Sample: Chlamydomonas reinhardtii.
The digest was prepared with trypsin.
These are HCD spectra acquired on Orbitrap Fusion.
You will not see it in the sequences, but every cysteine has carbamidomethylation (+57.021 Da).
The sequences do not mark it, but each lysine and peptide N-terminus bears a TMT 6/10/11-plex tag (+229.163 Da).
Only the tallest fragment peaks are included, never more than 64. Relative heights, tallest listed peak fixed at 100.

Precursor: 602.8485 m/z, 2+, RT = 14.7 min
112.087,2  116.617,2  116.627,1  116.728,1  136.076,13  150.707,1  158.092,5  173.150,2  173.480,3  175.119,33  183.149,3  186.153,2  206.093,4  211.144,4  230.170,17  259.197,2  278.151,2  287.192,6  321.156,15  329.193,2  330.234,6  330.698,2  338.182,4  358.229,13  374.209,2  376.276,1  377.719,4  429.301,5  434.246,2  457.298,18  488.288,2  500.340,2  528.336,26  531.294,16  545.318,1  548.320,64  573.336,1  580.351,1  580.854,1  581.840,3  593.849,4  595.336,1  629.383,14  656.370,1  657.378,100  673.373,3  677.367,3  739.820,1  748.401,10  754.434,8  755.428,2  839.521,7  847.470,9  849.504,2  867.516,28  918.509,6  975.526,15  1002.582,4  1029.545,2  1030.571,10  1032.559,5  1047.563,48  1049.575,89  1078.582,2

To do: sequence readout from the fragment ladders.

Precursor m/z 602.8485 at 2+ works out to 1203.682 Da neutral mass.

Beginning at water plus a proton (19.018), read the y ions from the C-terminus:
y1 175.119: +156.101 = R
y2 338.182: +163.063 = Y
y4 548.320: +210.138 = a gap (could be L/I + P, in either order)
y5 677.367: +129.047 = E
y6 748.401: +71.034 = A
y7 847.470: +99.069 = V
y8 918.509: +71.039 = A
Step from the last y ion to MH+: 286.18 = G with the terminal +229.16

The b series goes from the N-terminus, and its starting value is a proton (1.007):
b1 287.192: +286.185 = G with the terminal +229.16
b2 358.229: +71.037 = A
b3 457.298: +99.069 = V
b4 528.336: +71.038 = A
b5 657.378: +129.042 = E
b6 754.434: +97.056 = P
b7 867.516: +113.082 = L/I
b8 1030.571: +163.055 = Y
Step from the last b ion to MH+ less water: 156.11 = R

Record: peptide GAVAEPLYR, matched; mass 1203.681 Da, calculated. The steps do not tell L from I, so the letters chosen there are not shown by the ladders.

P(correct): 99%
Ion assignments: 112.087 is imm(R-NH3), 136.076 is imm(Y), 158.092 is y1-NH3, 175.119 is y1, 183.149 is int PL-CO, 211.144 is int PL, 230.170 is whole tag, 259.197 is a1, 287.192 is b1, 321.156 is y2-NH3, 330.234 is a2, 338.182 is y2, 358.229 is b2, 374.209 is int PLY, 429.301 is a3, 457.298 is b3, 500.340 is a4, 528.336 is b4, 531.294 is y4-NH3, 548.320 is y4, 593.849 is precursor-H2O²⁺, 629.383 is a5, 657.378 is b5, 677.367 is y5, 748.401 is y6, 754.434 is b6, 839.521 is a7, 847.470 is y7, 849.504 is b7-H2O, 867.516 is b7, 918.509 is y8, 1002.582 is a8, 1030.571 is b8